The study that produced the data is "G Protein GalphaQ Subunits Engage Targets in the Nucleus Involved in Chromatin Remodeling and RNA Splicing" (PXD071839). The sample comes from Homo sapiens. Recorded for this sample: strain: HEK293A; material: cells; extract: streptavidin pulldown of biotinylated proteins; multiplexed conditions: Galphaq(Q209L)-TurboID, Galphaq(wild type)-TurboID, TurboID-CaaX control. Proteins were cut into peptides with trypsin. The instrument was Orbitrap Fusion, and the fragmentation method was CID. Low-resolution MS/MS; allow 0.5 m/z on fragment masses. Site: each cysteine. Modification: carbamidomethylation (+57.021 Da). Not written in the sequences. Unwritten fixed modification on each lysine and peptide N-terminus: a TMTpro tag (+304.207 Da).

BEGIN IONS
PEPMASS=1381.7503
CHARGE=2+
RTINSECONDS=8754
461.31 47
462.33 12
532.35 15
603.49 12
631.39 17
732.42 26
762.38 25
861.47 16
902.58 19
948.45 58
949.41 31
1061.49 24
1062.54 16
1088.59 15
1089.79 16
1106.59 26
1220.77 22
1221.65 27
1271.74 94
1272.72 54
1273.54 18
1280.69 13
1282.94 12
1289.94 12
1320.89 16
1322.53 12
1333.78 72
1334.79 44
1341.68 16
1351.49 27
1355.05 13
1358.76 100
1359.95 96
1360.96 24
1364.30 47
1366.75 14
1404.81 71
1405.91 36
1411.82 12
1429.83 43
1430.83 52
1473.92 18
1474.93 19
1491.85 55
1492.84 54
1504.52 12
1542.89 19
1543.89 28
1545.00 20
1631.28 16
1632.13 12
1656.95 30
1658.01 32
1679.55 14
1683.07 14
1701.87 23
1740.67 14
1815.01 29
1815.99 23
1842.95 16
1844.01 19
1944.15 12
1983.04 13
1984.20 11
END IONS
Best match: LNVTSTWNLASPLLSVSVDGTQR, almost certain
Modifications: only the fixed ones
Formula: C115[13C]7H201N31[15N]2O39
Monoisotopic mass: 2761.4935 Da
Precursor mass error: -2.7 ppm
Intensity explained: 74%
Backbone bonds with an ion: 15 of 22
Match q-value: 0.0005
Protein match: Propionyl-CoA carboxylase alpha chain, mitochondrial (PCCA, P05165)
Residues: 590-612
Explained peaks: 1358.76 is y13, 1359.95 is y13 iso1, 1271.74 is y12, 1333.78 is b9, 1404.81 is b10, 948.45 is y9, 1491.85 is b11, 1492.84 is b11 iso1, 1272.72 is y12 iso1, 461.31 is y4, 1334.79 is b9 iso1, 1429.83 is y14, 1405.91 is b10 iso1, 1658.01 is y16 iso1, 949.41 is y9 iso1, 1656.95 is y16, 1815.01 is b14, 732.42 is b4, 1106.59 is b7, 762.38 is y7, 1061.49 is y10, 1701.87 is b13, 1815.99 is b14 iso1, 1220.77 is b8, 1542.89 is y15, 902.58 is b6-H2O, 1844.01 is y17 iso1, 1473.92 is b11-H2O, 631.39 is b3, 861.47 is y8, 1062.54 is y10 iso1, 1842.95 is y17, 1341.68 is y13-NH3, 532.35 is b2, 1088.59 is b7-H2O, 462.33 is y4 iso1, 603.49 is a3, 1411.82 is y14-H2O, 1944.15 is y18